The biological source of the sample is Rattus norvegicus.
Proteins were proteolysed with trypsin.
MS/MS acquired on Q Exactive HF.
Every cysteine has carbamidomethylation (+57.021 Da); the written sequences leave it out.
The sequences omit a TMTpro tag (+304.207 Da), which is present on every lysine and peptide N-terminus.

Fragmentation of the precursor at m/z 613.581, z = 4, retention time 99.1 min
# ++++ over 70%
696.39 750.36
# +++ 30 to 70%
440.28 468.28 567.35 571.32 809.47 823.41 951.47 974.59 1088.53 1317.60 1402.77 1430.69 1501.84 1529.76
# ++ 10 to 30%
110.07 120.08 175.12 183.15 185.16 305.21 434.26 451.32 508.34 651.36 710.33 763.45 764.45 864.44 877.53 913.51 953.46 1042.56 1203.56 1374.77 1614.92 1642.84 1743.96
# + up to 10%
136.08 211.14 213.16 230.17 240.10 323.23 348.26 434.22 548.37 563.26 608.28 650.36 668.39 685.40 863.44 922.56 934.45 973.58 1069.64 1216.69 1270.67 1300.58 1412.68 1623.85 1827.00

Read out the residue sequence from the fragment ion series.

The neutral mass of the precursor (m/z 613.581, 4+) is 2450.295 Da.

In the y series, reading runs from the C-terminus and begins at water plus a proton (19.018):
y1 175.12: +156.10 = R
y3 434.22: +259.10 = a gap (could be C(+57.02) + V, or M + Q, in either order)
y4 563.26: +129.04 = E
y5 710.33: +147.07 = F
y6 823.41: +113.08 = L/I
y7 951.47: +128.06 = Q
y8 1088.53: +137.06 = H
y9 1203.56: +115.03 = D
y10 1317.60: +114.04 = N
y11 1430.69: +113.09 = L/I
y12 1529.76: +99.07 = V
y13 1642.84: +113.08 = L/I
MH+ minus the last y ion: 808.46 = a gap, left open

b series, read from the N-terminus, starting from a proton (1.007):
b1 468.28: +467.27 = Y with the terminal +304.21
b2 567.35: +99.07 = V
b3 696.39: +129.04 = E
b4 809.47: +113.08 = L/I
b5 922.56: +113.09 = L/I

Reading, N- to C-terminus: YVELLVLNDHQLFE{259.10}R (unresolved stretches are given as masses). Each L may be isoleucine.

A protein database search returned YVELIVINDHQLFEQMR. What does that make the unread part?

259.10 = QM (calculated 259.099)
Peptide mass: 2450.295 Da (calculated).

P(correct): 0.99
Fragment annotation: 110.07: immonium H, 120.08: immonium F, 136.08: immonium Y, 175.12: y1+, 185.16: int. IV-CO, 213.16: int. IV, 305.21: whole tag, 434.22: y3+, 440.28: a1+, 468.28: b1+, 563.26: y4+, 567.35: b2+, 668.39: a3+, 696.39: b3+, 710.33: y5+, 809.47: b4+, 823.41: y6+, 922.56: b5+, 934.45: y7-NH3+, 951.47: y7+, 1088.53: y8+, 1203.56: y9+, 1300.58: y10-NH3+, 1317.60: y10+, 1412.68: y11-H2O+, 1430.69: y11+, 1529.76: y12+, 1642.84: y13+
Another precursor seems to contribute: ENSDIPILFSLQR (3+, m/z 612.68): 650.36: y5+, 750.36: b4+, 763.45: y6+, 863.44: b5+, 973.58: y8+, 1402.77: y12+